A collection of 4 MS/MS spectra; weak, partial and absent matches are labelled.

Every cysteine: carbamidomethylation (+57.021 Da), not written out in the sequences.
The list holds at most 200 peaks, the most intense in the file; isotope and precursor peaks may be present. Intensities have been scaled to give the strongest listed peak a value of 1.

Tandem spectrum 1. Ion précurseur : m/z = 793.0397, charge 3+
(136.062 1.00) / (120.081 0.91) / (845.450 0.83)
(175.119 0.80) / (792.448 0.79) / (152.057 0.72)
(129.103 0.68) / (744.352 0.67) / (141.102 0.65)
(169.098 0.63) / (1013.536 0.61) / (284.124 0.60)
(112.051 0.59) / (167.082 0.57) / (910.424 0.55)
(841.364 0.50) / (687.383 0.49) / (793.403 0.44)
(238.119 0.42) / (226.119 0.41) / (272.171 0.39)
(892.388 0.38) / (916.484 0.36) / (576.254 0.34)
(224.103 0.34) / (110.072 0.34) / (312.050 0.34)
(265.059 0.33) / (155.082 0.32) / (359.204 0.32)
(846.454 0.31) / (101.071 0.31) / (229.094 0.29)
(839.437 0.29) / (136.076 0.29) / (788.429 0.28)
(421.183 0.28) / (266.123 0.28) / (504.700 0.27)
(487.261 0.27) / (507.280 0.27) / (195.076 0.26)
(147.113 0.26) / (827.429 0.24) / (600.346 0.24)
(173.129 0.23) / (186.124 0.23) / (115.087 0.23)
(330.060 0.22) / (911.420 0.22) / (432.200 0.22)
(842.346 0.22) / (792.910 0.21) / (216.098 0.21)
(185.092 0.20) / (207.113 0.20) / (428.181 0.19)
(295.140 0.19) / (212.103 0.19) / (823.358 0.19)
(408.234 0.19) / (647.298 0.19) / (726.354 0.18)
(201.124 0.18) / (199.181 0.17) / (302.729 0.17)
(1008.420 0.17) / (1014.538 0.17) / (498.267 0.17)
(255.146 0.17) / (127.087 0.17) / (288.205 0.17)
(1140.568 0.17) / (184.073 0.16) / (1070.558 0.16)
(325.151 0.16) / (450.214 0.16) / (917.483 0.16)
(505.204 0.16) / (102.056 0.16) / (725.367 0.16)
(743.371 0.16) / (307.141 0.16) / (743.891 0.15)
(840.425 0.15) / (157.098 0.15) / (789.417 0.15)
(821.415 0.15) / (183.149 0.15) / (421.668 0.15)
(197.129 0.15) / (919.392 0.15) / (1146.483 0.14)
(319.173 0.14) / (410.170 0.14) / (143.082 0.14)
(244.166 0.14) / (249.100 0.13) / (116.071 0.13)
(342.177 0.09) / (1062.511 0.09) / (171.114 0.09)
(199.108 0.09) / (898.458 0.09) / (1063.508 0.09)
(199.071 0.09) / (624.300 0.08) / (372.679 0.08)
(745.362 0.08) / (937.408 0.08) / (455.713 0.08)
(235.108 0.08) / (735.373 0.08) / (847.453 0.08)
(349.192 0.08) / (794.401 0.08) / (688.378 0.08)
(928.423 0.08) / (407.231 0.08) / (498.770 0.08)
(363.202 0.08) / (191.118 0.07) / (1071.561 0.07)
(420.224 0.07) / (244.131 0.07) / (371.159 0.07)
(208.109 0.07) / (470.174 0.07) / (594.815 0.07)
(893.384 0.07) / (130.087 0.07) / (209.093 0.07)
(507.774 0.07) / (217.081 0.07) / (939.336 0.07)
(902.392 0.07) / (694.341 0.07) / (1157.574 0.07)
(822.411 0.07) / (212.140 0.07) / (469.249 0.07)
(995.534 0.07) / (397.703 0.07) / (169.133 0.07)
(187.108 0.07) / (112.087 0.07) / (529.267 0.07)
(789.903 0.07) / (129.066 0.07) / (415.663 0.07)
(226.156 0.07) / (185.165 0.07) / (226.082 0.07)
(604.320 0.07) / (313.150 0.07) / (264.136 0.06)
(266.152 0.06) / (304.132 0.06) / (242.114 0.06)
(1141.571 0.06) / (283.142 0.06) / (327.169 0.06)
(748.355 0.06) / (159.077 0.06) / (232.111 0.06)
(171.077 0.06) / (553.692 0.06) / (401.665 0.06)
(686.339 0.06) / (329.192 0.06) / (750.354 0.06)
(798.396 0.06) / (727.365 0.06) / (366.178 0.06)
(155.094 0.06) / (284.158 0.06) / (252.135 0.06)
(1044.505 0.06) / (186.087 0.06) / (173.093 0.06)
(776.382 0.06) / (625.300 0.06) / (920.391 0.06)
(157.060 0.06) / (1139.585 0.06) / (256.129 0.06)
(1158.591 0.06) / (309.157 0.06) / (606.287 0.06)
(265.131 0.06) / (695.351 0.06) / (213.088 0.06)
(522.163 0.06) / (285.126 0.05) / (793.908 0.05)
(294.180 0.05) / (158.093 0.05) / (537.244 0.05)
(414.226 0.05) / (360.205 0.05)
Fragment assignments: y1 at 175.119 | y2 at 272.171 | y3 at 359.204 | y4 at 487.261 | y4 2+ at 244.131 | y5 at 600.346 | y6 at 687.383 | y7 at 788.429 | y8 at 845.450 | y9 at 916.484 | y10 at 1013.536 | y10 2+ at 507.280 | y11 at 1070.558 | b3 2+ at 157.098 | b8 at 937.408 | y1-NH3 at 158.093 | y2-NH3 at 255.146 | y3-NH3 at 342.177 | y4-H2O at 469.249 | y8-H2O at 827.429 | y8-H2O 2+ at 414.226 | y10-H2O at 995.534 | y10-H2O 2+ at 498.267 | y12-H2O at 1139.585 | y12-NH3 at 1140.568 | b2-NH3 at 199.108 | b7-H3PO4 at 726.354 | b8-H3PO4 at 839.437 | b8-H2O at 919.392 | b8-H3PO4 2+ at 420.224 | int(SGP-H2O) at 224.103 | int(GPA) at 226.119 | int(SGP) at 242.114 | int(GPAG) at 283.142 | int(PAD) at 284.124 | int(QSP-H2O) at 295.140 | int(QSP) at 313.150 | int(PAGT) at 327.169 | int(PADS) at 371.159 | int(PADSG) at 428.181 | int(PS(ph)QE) at 522.163 | immonium Q at 101.071 | immonium E at 102.056 | immonium R-NH3 at 112.087 | int(PAD) isotope at 285.126 | y3 isotope at 360.205 | y10-H2O 2+ isotope at 498.770 | y10 2+ isotope at 507.774 | y6 isotope at 688.378 | b7-H3PO4 isotope at 727.365 | y8 isotope at 846.454 | y8 2nd isotope at 847.453 | y9 isotope at 917.483 | b8-H2O isotope at 920.391 | y10 isotope at 1014.538 | y11 isotope at 1071.561 | y12-NH3 isotope at 1141.571
Candidate: KSPS(ph)QESLPADSGPAGTSLQSPR
Conf.: 40%
Close rivals: KS(ph)PSQESLPADSGPAGTSLQSPR (confidence 35%); KSPSQESLPADS(ph)GPAGTSLQSPR (confidence 15%); KSPSQES(ph)LPADSGPAGTSLQSPR (confidence 5%)
These differ only in where the modification sits.

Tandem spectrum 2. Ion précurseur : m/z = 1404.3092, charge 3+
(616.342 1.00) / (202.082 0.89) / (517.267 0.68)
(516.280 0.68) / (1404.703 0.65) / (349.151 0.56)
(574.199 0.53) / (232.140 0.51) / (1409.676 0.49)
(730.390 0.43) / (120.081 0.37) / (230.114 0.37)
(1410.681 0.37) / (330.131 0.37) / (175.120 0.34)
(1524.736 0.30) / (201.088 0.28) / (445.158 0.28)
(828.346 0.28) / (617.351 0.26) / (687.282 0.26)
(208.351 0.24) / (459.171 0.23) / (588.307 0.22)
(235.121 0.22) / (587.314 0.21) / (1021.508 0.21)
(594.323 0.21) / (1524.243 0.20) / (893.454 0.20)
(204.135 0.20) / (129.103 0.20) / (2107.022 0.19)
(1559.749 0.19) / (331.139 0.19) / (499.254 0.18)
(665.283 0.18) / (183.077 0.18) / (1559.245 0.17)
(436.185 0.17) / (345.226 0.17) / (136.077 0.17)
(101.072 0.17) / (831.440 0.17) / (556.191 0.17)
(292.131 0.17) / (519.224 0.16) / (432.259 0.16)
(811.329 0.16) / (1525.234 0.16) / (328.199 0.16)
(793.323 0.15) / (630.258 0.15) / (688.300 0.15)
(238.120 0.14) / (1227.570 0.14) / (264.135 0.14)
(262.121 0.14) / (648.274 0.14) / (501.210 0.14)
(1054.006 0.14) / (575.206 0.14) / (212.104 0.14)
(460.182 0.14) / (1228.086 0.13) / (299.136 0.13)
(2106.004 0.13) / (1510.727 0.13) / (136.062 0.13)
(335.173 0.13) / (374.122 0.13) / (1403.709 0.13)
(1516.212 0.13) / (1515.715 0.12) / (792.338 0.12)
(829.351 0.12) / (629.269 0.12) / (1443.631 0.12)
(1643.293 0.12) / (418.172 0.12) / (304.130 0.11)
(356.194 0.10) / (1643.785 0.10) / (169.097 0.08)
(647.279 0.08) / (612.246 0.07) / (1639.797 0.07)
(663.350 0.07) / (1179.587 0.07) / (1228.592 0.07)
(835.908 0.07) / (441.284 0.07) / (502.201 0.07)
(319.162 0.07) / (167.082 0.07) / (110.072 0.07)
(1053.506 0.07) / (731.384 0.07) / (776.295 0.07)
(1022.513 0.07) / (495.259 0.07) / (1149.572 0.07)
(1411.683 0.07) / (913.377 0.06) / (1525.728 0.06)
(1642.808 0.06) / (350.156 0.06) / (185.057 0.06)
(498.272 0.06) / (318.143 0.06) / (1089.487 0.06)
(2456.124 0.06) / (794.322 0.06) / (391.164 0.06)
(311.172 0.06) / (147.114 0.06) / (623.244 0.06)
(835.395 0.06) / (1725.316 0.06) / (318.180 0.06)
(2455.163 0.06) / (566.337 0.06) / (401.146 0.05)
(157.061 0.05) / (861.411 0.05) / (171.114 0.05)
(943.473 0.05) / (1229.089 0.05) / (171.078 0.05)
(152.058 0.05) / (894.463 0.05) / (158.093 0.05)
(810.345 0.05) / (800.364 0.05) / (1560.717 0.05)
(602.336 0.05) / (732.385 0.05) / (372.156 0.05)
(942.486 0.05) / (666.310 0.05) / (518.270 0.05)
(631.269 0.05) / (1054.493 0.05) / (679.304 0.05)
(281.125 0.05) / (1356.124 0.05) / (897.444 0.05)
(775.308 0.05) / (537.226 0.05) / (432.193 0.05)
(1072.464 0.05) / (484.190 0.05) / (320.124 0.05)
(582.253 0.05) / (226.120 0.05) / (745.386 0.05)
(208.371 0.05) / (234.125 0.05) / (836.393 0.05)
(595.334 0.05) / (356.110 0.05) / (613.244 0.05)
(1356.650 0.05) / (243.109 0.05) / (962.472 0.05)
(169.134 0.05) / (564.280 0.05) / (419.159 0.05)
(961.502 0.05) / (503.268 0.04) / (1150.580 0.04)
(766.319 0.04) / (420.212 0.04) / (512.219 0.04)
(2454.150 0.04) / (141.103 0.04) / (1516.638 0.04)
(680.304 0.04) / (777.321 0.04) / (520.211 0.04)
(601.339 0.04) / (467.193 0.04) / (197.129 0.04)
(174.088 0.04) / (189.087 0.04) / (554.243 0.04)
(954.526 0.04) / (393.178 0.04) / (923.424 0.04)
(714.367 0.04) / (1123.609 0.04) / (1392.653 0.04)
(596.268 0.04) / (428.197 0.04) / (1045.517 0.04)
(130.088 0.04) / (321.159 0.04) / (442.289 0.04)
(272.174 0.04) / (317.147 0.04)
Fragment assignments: -
Candidate: no peptide assigned

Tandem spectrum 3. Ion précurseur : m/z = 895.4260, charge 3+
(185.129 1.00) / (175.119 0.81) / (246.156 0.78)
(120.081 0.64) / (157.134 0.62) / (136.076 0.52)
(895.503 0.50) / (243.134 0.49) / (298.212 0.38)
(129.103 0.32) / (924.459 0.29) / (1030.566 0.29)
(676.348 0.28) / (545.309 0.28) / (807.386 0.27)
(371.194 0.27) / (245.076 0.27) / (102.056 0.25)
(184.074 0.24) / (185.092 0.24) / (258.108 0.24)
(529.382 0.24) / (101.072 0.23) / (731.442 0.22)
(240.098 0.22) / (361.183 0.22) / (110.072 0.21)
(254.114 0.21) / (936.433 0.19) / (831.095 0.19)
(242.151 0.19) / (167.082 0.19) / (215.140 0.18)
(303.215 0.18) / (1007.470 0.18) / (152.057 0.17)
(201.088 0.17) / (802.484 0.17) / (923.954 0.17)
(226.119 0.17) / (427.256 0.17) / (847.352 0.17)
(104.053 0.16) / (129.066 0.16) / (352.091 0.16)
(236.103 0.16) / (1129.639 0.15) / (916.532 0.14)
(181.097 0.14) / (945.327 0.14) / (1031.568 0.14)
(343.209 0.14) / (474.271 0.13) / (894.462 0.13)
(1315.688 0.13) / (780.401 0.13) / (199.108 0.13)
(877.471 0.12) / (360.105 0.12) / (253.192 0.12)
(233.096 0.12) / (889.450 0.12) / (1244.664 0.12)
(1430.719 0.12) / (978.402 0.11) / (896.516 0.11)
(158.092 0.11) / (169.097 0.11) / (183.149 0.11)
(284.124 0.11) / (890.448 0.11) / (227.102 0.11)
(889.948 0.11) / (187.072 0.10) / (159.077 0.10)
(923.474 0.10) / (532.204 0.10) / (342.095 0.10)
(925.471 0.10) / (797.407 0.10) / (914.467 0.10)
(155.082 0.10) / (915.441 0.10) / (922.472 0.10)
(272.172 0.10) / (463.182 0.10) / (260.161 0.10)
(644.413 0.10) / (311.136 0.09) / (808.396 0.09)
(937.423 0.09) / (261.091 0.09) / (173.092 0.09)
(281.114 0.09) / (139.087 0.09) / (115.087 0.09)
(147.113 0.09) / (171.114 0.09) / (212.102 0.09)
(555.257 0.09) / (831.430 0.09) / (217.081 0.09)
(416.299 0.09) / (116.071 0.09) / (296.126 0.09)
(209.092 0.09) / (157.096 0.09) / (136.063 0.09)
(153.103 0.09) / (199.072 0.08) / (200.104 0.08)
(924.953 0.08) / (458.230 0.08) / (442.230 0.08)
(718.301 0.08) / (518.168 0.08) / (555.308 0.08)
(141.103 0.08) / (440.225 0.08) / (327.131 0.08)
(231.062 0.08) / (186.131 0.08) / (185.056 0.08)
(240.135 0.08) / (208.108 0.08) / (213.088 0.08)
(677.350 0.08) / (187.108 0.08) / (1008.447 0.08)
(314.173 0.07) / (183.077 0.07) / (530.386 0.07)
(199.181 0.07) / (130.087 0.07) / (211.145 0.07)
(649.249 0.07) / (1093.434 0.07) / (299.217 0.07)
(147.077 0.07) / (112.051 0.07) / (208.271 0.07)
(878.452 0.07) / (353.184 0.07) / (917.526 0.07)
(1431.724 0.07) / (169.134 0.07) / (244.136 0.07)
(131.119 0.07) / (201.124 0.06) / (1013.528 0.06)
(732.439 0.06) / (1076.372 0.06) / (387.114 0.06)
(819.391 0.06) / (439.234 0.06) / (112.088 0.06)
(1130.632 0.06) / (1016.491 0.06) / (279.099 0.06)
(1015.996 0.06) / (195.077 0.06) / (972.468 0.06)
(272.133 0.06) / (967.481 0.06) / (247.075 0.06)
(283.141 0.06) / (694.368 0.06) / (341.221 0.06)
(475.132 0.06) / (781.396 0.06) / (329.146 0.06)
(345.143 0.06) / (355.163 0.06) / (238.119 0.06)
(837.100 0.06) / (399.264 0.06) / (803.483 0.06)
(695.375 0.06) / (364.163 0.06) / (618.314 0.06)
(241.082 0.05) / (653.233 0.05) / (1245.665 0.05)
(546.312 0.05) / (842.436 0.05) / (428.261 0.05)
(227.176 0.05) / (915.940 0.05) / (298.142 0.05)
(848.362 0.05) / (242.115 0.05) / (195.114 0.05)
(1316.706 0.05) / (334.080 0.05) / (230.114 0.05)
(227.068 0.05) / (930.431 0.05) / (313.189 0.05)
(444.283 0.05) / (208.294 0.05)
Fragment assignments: -
Candidate: no peptide assigned

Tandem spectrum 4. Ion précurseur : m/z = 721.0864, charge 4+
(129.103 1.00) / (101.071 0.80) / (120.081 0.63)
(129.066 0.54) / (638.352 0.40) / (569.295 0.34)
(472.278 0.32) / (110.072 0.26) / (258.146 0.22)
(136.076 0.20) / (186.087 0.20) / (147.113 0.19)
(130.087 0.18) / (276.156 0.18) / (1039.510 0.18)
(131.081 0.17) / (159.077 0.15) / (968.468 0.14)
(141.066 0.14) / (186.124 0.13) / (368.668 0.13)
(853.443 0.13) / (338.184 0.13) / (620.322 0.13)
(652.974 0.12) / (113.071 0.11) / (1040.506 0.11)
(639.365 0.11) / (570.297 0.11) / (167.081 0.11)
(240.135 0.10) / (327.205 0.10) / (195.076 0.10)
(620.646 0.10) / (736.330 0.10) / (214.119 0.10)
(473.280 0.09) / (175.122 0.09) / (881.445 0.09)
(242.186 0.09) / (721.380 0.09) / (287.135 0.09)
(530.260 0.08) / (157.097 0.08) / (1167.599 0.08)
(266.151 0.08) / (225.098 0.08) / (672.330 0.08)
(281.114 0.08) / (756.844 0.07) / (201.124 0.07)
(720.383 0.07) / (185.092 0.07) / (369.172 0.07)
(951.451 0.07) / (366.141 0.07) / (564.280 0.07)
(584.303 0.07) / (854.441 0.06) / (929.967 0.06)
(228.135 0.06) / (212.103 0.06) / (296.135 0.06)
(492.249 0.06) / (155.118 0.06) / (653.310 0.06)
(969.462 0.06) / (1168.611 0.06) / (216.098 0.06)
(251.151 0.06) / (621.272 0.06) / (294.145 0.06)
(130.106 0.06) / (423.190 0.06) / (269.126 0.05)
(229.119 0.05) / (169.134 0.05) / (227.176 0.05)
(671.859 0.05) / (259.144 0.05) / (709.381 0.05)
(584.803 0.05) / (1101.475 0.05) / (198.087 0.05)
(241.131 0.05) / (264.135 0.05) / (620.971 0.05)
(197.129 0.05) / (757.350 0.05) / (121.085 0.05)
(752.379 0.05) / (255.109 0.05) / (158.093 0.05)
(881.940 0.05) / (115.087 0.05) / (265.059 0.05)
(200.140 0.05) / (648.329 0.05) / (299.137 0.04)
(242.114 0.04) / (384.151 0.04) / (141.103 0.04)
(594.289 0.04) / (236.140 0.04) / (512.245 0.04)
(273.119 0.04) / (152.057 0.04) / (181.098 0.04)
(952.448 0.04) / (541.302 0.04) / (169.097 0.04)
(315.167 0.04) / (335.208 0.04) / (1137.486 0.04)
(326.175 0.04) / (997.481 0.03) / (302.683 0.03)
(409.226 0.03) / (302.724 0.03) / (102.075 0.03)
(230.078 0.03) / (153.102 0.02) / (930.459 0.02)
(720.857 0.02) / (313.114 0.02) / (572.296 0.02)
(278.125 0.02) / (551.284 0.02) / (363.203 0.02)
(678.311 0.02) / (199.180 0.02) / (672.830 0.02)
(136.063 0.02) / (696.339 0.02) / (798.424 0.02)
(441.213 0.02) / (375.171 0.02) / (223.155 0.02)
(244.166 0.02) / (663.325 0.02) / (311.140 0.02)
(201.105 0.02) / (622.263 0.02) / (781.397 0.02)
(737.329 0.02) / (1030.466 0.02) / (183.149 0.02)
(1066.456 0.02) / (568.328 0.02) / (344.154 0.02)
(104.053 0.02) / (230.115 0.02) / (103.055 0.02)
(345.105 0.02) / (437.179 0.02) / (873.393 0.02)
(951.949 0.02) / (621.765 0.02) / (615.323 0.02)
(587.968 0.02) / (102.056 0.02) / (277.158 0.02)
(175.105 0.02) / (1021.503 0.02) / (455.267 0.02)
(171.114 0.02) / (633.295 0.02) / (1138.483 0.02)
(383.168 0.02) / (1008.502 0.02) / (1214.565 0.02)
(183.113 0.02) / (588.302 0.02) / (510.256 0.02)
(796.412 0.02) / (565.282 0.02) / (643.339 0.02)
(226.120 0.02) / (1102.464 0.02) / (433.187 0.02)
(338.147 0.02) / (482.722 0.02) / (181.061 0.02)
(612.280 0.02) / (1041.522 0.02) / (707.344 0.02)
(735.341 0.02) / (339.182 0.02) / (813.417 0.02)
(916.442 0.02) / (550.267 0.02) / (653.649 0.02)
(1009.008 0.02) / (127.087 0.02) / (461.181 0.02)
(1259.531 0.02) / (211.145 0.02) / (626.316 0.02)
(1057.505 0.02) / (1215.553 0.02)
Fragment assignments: -
Candidate: unknown

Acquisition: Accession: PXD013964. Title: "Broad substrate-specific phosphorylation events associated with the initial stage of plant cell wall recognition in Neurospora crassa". The sample material stems from Neurospora crassa. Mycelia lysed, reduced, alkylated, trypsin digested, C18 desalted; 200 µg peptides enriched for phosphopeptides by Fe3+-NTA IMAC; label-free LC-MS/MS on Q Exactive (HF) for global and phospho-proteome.